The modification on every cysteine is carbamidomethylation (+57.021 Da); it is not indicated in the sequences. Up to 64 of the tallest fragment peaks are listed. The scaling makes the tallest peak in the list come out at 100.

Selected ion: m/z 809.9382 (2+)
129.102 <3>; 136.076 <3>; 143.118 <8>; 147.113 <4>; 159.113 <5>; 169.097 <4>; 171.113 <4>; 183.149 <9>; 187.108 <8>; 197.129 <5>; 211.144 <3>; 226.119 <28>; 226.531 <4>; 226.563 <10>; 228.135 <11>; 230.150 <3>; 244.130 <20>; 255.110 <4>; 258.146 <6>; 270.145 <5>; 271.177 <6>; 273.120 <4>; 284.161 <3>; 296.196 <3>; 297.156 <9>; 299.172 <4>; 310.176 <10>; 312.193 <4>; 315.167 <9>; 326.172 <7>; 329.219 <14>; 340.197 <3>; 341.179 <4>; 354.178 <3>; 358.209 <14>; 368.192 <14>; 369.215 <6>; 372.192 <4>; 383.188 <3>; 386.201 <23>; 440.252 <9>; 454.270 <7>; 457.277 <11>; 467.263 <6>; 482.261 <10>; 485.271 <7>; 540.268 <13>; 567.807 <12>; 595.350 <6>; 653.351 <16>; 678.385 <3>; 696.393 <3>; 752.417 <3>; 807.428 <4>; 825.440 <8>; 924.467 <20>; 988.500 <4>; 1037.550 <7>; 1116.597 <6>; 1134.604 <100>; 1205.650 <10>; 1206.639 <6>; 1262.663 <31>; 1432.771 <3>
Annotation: y(1) 147.113 | y(2) 310.176 | y(4) 540.268 | y(5) 653.351 | y(6) 752.417 | y(8) 924.467 | y(9) 1037.550 | y(10) 1134.604 | y(10)²⁺ 567.807 | y(11) 1205.650 | y(12) 1262.663 | y(14) 1432.771 | b(2) 187.108 | b(3) 244.130 | b(6) 485.271 | y(1)-H2O 129.102 | y(10)-H2O 1116.597 | b(2)-H2O 169.097 | b(3)-H2O 226.119 | b(6)-H2O 467.263 | a(2) 159.113 | a(6) 457.277 | GL-CO internal 143.118 | GL internal 171.113 | PI-CO internal 183.149 | PI internal 211.144 | GLG internal 228.135 | SGL internal 258.146 | GLGA internal 299.172 | SGLG internal 315.167 | PID internal 326.172 | PIDGV internal 482.261 | Imm-Y 136.076
Leading candidate: VSGLGAPIDGVLTEYK
Reliability: 99%
Alternative assignments: none
Modified residues: none | Chemical formula: C73H119N17O24 | Mass error: +0.3 ppm | Cleavages seen: 12 of 15 | Source protein: NAD-binding protein (FOMPIDRAFT_160885, S8DT83) | Neutral mass: 1617.862 Da

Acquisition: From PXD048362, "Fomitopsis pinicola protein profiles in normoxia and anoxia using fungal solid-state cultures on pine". The sample comes from Fomitopsis pinicola. Protease: trypsin. The mass spectrometer used for acquisition was Orbitrap Exploris 480.